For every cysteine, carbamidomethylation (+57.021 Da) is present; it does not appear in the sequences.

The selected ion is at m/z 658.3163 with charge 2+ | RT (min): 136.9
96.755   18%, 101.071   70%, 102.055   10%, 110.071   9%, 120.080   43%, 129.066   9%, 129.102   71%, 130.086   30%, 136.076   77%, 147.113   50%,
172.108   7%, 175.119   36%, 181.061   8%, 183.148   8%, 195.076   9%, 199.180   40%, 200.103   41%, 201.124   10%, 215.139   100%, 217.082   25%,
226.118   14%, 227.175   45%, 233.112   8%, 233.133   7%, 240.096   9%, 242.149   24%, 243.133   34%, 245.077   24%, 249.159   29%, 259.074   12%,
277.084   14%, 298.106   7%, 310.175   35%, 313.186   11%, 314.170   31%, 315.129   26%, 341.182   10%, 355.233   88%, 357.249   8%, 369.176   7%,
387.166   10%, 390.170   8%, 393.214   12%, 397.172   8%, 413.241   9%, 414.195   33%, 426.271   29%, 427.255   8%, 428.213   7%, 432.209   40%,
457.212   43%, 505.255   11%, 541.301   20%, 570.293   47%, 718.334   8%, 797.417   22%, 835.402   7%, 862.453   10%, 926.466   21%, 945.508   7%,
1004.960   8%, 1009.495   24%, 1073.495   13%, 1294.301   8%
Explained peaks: 147.11 y1 +K, 310.18 y2 +Y, 457.21 y3 +M[Oxidation], 570.29 y4 +I, 797.42 y6 +NI, 926.47 y7 +E, 1073.50 y8 +M[Oxidation], 243.13 b2 +IE, 390.17 b3 +M[Oxidation], 129.10 y1-H2O, 130.09 y1-NH3, 393.21 y3-CH4SO, 1009.50 y8-CH4SO, 215.14 a2, 102.06 immonium E, 136.08 immonium Y
Possible identities:
- IEM[Oxidation]ENIIM[Oxidation]YK (almost certain)
Calculated mass: 1314.6200 Da
Error: -1.5 ppm
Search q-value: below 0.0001
Observed mass: 1314.618 Da
Order not shown by the fragments: I1-E2, N5-I6

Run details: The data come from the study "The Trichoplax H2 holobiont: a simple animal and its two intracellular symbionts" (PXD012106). The sample derives from Trichoplax sp. H2. Sample details: material: whole animals. Digestion enzyme: trypsin. The instrument in this experiment was Q Exactive; ions were fragmented by HCD.